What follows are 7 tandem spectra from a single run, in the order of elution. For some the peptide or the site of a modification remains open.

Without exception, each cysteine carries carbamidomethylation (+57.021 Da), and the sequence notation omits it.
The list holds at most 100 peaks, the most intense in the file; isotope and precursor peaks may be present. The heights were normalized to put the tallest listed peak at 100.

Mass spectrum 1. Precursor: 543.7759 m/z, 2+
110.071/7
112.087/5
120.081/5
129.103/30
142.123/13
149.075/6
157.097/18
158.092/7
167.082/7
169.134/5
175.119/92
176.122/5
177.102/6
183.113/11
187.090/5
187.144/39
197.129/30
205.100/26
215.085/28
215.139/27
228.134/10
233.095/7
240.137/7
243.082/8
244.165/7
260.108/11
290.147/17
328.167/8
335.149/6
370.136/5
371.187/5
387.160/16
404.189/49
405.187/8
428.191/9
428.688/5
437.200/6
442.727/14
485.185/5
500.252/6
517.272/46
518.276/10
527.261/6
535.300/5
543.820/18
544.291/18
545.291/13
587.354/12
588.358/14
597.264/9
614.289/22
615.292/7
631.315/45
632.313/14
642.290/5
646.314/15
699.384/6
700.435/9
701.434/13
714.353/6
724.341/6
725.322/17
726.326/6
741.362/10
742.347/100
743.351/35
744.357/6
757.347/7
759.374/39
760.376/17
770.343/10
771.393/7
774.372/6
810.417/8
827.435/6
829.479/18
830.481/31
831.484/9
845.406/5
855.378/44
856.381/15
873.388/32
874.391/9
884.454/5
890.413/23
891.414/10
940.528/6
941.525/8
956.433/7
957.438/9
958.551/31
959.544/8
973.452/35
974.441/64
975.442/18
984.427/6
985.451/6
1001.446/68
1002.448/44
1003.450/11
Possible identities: {"LT[-18.0106]MQNLNDR": "low, 45%", "IT[-18.0106]MQNLNDR": "low, 45%"}
Measured neutral mass: 1085.537 Da
Fragment assignments under the best match: [(112.09, "imm R-NH3"), (158.09, "y1-NH3"), (169.13, "a2"), (175.12, "y1"), (176.12, "y1 isotope"), (187.09, "internal T[-18.0106]M-CO"), (197.13, "b2"), (215.09, "internal T[-18.0106]M"), (228.13, "internal NL"), (260.11, "internal MQ"), (290.15, "y2"), (328.17, "b3"), (371.19, "y6-H2O²⁺"), (387.16, "y3-NH3"), (404.19, "y3"), (437.20, "y7-NH3²⁺"), (517.27, "y4"), (518.28, "y4 isotope"), (614.29, "y5-NH3"), (615.29, "y5-NH3 isotope"), (631.32, "y5"), (632.31, "y5 isotope"), (741.36, "y6-H2O"), (742.35, "y6-NH3"), (743.35, "y6-NH3 isotope"), (744.36, "y6-NH3 2nd isotope"), (759.37, "y6"), (760.38, "y6 isotope"), (873.39, "y7-NH3"), (874.39, "y7-NH3 isotope"), (890.41, "y7"), (891.41, "y7 isotope"), (956.43, "y8-NH3"), (973.45, "y8")]

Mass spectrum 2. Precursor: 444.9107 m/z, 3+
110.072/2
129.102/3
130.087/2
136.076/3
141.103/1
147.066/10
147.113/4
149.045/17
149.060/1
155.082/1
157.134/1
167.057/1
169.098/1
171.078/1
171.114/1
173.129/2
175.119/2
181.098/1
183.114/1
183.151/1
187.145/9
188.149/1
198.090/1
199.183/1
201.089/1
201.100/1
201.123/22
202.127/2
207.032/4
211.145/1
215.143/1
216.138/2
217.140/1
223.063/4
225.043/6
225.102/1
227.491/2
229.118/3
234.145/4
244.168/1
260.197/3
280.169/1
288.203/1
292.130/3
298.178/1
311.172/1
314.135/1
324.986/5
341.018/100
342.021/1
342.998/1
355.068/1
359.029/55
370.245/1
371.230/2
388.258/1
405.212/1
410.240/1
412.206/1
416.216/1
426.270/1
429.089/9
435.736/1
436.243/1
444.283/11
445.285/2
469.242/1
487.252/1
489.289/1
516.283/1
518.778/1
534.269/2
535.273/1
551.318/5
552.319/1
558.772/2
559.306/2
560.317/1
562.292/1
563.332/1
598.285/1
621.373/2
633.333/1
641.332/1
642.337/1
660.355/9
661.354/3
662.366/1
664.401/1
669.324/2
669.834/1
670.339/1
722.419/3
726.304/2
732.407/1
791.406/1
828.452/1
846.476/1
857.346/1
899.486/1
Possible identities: {"SKAEAE[-18.0106]ALYQIK": "very low, 20%", "SKAE[-18.0106]AEALYQIK": "very low, 15%"}
Measured neutral mass: 1331.710 Da
Fragment assignments under the best match: [(129.10, "y1-H2O"), (130.09, "y1-NH3"), (136.08, "imm Y"), (147.11, "y1"), (216.14, "b2"), (260.20, "y2"), (370.25, "y3-H2O"), (371.23, "y3-NH3"), (388.26, "y3"), (416.22, "b4"), (469.24, "b5-H2O"), (487.25, "b5"), (551.32, "y4"), (552.32, "y4 isotope"), (559.31, "y10²⁺"), (598.29, "b6"), (641.33, "a7"), (664.40, "y5"), (669.32, "b7"), (828.45, "y7-H2O"), (846.48, "y7"), (899.49, "y8-H2O")]

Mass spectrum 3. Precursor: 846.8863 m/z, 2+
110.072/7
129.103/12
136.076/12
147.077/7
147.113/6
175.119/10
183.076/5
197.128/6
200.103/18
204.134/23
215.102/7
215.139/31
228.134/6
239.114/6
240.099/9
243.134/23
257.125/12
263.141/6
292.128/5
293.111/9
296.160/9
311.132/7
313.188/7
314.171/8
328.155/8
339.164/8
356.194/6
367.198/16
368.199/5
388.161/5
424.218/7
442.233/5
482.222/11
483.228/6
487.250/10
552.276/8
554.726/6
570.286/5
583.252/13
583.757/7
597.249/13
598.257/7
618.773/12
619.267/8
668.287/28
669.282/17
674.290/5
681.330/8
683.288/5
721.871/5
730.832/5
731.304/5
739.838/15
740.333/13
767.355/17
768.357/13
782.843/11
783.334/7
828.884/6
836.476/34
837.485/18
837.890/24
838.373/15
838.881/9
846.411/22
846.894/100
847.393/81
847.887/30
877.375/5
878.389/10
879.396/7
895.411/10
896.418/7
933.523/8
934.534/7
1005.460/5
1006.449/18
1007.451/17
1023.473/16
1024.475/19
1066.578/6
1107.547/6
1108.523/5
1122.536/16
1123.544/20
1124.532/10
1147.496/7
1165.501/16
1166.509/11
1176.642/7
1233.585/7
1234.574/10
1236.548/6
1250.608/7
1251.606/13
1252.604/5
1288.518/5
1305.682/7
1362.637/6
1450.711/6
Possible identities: {"VDIEAPDVSLEGPEGK, carrying a calcium ion in place of two protons (+37.947 Da) at an undetermined site": "fairly high, 90%"}
From protein: AHNAK nucleoprotein (AHNAK, A0A3Q1NE82)
Protein's organism: Bos taurus
Measured neutral mass: 1691.758 Da
Fragment assignments: [(129.10, "y1-H2O"), (147.11, "y1"), (204.13, "y2"), (215.10, "b2"), (487.25, "y5"), (583.25, "y11²⁺"), (583.76, "y11²⁺ isotope"), (618.77, "y12²⁺"), (674.29, "y13-H2O²⁺"), (683.29, "y13²⁺"), (730.83, "y14-H2O²⁺"), (739.84, "y14²⁺"), (740.33, "y14²⁺ isotope"), (838.37, "p-NH3²⁺"), (838.88, "p-NH3²⁺ isotope"), (1147.50, "y11-H2O"), (1165.50, "y11"), (1166.51, "y11 isotope"), (1236.55, "y12")]

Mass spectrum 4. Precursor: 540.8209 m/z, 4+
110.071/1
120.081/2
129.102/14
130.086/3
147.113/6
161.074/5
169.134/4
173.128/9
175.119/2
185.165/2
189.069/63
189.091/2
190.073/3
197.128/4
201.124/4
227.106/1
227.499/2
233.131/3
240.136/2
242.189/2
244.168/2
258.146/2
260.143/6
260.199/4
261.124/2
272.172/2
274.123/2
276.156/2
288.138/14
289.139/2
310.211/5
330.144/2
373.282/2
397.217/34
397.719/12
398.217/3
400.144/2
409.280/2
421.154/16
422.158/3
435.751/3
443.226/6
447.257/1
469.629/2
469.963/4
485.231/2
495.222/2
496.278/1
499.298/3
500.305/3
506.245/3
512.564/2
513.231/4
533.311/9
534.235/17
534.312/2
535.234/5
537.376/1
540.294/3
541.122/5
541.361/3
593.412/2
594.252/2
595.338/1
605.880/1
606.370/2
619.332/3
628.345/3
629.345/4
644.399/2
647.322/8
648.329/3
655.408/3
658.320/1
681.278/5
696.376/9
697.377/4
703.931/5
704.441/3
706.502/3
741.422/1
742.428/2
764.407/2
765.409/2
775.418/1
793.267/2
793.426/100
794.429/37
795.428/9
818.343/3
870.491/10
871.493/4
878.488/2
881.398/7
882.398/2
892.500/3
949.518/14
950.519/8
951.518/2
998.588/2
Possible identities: {"GGSDT[-18.0106]LIKPVLVKPEGVLVEK": "very low, 20%", "GGSD[-18.0106]TLIKPVLVKPEGVLVEK": "very low, 10%", "GGS[-18.0106]DTLIKPVLVKPEGVLVEK": "very low, 10%"}
Measured neutral mass: 2159.254 Da
Fragment assignments under the best match: [(129.10, "y1-H2O"), (130.09, "y1-NH3"), (147.11, "y1"), (258.15, "y2-H2O"), (276.16, "y2"), (400.14, "b5"), (435.75, "y8²⁺"), (469.63, "y13³⁺"), (469.96, "y13³⁺ isotope"), (495.22, "b6-H2O"), (513.23, "b6"), (605.88, "y11²⁺"), (644.40, "y6"), (655.41, "y12²⁺"), (703.93, "y13²⁺"), (870.49, "y8"), (871.49, "y8 isotope"), (998.59, "y9")]

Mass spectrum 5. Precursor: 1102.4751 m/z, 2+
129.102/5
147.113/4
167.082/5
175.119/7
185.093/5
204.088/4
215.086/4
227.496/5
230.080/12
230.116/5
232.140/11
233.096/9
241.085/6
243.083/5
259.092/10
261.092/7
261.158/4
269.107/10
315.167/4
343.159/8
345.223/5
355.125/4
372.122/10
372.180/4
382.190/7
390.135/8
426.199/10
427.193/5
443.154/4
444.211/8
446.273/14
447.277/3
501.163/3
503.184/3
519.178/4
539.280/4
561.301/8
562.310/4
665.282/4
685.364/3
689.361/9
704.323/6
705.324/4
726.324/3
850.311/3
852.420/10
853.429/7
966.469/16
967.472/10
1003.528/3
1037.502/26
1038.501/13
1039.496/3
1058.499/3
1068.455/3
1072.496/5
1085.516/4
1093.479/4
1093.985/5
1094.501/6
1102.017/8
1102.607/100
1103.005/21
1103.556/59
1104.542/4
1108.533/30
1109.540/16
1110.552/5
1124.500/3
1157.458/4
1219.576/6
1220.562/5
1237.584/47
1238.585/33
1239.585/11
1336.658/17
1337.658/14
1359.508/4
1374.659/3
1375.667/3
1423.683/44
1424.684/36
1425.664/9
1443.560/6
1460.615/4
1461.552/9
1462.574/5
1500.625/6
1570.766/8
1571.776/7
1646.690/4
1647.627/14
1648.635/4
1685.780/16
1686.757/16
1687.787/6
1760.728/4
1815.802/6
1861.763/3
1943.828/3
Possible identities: {"EMEEN[+0.9840]FSVEAANYQDTIGR": "fairly high, 90%", "EMEENFSVEAANYQDTIGR as its M+1 isotope": "very low, 5%"}
Modifications: deamidation on N5
Monoisotopic mass: 2202.9375 Da
Backbone bonds with an ion: 17 of 18
From protein: Vimentin (VIM, P48616)
Protein's organism: Bos taurus
Measured neutral mass: 2202.936 Da
Residues whose order the peaks leave open: E1-M2
Fragment assignments under the best match: [(175.12, "y1"), (232.14, "y2"), (233.10, "a2"), (243.08, "b2-H2O"), (259.09, "internal EE"), (261.09, "b2"), (345.22, "y3"), (372.12, "b3-H2O"), (390.14, "b3"), (446.27, "y4"), (447.28, "y4 isotope"), (501.16, "b4-H2O"), (519.18, "b4"), (561.30, "y5"), (689.36, "y6"), (852.42, "y7"), (853.43, "y7 isotope"), (966.47, "y8"), (967.47, "y8 isotope"), (1037.50, "y9"), (1038.50, "y9 isotope"), (1039.50, "y9 2nd isotope"), (1093.48, "p-H2O²⁺"), (1093.99, "p-H2O²⁺ isotope"), (1108.53, "y10"), (1109.54, "y10 isotope"), (1110.55, "y10 2nd isotope"), (1219.58, "y11-H2O"), (1220.56, "y11-NH3"), (1237.58, "y11"), (1238.59, "y11 isotope"), (1239.59, "y11 2nd isotope"), (1336.66, "y12"), (1337.66, "y12 isotope"), (1423.68, "y13"), (1424.68, "y13 isotope"), (1570.77, "y14"), (1571.78, "y14 isotope"), (1685.78, "y15"), (1943.83, "y17")]

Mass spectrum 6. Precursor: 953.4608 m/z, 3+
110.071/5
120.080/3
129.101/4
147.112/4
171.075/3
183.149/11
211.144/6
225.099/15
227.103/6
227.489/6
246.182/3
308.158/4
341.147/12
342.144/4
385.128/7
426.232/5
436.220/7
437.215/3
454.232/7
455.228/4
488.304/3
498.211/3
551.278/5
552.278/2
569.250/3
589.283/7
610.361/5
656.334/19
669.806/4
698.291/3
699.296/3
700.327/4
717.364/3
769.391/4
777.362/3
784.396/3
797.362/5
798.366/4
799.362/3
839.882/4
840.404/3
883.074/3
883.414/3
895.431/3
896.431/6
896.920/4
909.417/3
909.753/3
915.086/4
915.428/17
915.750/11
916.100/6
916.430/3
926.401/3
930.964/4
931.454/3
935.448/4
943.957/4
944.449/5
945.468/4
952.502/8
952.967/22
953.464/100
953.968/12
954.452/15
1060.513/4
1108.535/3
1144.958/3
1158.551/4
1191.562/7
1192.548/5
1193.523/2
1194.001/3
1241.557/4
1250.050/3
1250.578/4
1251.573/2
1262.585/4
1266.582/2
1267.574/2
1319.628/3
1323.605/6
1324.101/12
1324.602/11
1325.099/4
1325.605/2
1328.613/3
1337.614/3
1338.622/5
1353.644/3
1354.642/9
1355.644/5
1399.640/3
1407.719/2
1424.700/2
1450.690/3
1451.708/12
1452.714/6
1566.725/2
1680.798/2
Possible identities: {"LPPSFAGNKDELMQHMDEVNDELVK as its M+2 isotope": "medium, 75%", "LPPSFAGN[+0.9840]KDELMQHMDEVNDELVK as its M+1 isotope": "very low, 10%", "LPPSFAGNKDELMQ[+0.9840]HMDEVNDELVK as its M+1 isotope": "very low, 5%"}
From protein: Epidermal growth factor receptor kinase substrate 8-like protein 2 (EPS8L2, G5E5T1)
Protein's organism: Bos taurus
Measured neutral mass: 2857.361 Da (M+2 peak)
Fragment assignments under the best match: [(110.07, "imm H"), (120.08, "imm F"), (129.10, "y1-H2O"), (147.11, "y1"), (183.15, "a2"), (211.14, "b2"), (246.18, "y2"), (488.30, "y4"), (717.36, "y6"), (784.40, "b8"), (915.43, "y15²⁺"), (945.47, "y8"), (1060.51, "y9"), (1191.56, "y10"), (1266.58, "y22-NH3²⁺"), (1323.61, "y23²⁺"), (1324.10, "y23²⁺ isotope"), (1324.60, "y23²⁺ 2nd isotope"), (1325.10, "y23²⁺ 3rd isotope"), (1328.61, "y11")]

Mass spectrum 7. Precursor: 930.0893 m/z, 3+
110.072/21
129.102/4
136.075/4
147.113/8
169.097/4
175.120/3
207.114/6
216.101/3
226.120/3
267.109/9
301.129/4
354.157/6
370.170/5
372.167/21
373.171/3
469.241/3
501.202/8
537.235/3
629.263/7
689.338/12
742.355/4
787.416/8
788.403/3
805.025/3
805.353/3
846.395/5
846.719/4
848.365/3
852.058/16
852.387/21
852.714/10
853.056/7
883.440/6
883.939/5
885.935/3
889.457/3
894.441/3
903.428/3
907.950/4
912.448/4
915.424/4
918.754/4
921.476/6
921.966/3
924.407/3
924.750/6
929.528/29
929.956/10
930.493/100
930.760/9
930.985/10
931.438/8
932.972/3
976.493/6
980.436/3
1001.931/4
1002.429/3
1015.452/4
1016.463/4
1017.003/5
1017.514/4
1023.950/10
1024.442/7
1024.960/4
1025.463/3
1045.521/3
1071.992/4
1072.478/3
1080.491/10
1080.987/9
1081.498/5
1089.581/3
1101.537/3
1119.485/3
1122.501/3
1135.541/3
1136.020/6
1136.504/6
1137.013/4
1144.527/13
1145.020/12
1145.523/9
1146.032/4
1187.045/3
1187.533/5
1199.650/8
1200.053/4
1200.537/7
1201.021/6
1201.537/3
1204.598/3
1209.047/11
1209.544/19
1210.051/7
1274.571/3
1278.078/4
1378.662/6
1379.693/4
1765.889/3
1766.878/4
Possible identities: {"AYHEQLSVAEITNACFEPANQMVK with a potassium ion in place of a proton (+37.956 Da); the site is not settled": "low, 40%"}
Measured neutral mass: 2787.246 Da
Fragment assignments: [(110.07, "imm H"), (129.10, "y1-H2O"), (136.08, "imm Y"), (147.11, "y1"), (207.11, "a2"), (354.16, "b3-H2O"), (372.17, "b3"), (373.17, "b3 isotope"), (501.20, "b4"), (629.26, "b5"), (742.36, "b6"), (787.42, "y7"), (852.06, "y22³⁺"), (852.39, "y22³⁺ isotope"), (852.71, "y22³⁺ 2nd isotope"), (853.06, "y22³⁺ 3rd isotope"), (924.41, "p-NH3³⁺"), (980.44, "y17²⁺"), (1015.45, "y18-NH3²⁺"), (1023.95, "y18²⁺"), (1071.99, "y19-NH3²⁺"), (1080.49, "y19²⁺"), (1080.99, "y19²⁺ isotope"), (1081.50, "y19²⁺ 2nd isotope"), (1135.54, "y20-H2O²⁺"), (1136.02, "y20-NH3²⁺"), (1144.53, "y20²⁺"), (1145.02, "y20²⁺ isotope"), (1145.52, "y20²⁺ 2nd isotope"), (1146.03, "y20²⁺ 3rd isotope"), (1200.05, "y21-H2O²⁺"), (1200.54, "y21-NH3²⁺"), (1209.05, "y21²⁺"), (1209.54, "y21²⁺ isotope"), (1210.05, "y21²⁺ 2nd isotope")]

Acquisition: This one is from Bos taurus. Rumen epithelium ground in liquid nitrogen, lysed in urea buffer, reduced, alkylated, acetone precipitated, trypsin digested and C18 desalted. Label-free nanoLC-MS/MS on a C18 column with a Q Exactive HF, data-dependent top-40 HCD. Conditions of this sample: strain: Holstein; material: rumen epithelium. Proteolytic enzyme: trypsin. Recorded with HCD fragmentation (instrument: Q Exactive HF).